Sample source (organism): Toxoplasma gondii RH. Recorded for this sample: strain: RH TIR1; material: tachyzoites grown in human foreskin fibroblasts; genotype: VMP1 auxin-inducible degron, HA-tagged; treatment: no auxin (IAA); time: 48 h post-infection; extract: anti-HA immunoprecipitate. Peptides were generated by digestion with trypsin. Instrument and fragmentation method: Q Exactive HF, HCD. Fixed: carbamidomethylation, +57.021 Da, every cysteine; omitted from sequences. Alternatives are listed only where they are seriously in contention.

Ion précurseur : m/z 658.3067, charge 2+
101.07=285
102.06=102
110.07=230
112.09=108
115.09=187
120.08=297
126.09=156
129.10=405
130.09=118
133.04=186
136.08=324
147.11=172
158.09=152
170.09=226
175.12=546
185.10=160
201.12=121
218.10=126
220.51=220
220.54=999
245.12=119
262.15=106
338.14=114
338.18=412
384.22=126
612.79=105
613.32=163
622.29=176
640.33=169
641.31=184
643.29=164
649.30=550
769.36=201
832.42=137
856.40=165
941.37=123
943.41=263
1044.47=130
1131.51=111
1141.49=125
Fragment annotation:
parent-18(2+)	649.30
y1	175.12
imm F	120.08
y6	769.36
imm C(cam)	133.04
y5	622.29
y7	856.40
b1	185.10
y1-17	158.09
y9	1044.47
b10	1141.49
b8	941.37
y2-17	245.12
y10	1131.51
imm R-17	112.09
y2	262.15
Shortlist: {"[+27.9949]-RSTSSFSCLSR": 0.85, "none of these": 0.15}
Modifications: formylation on the N-terminus
Calculated monoisotopic mass: 1314.5986 Da
Precursor error: +0.2 ppm
Bonds covered: 8 of 10
Protein match: Keratin, type II cytoskeletal 2 epidermal (KRT2, P35908)
Location: 35-45
Neutral mass: 1314.599 Da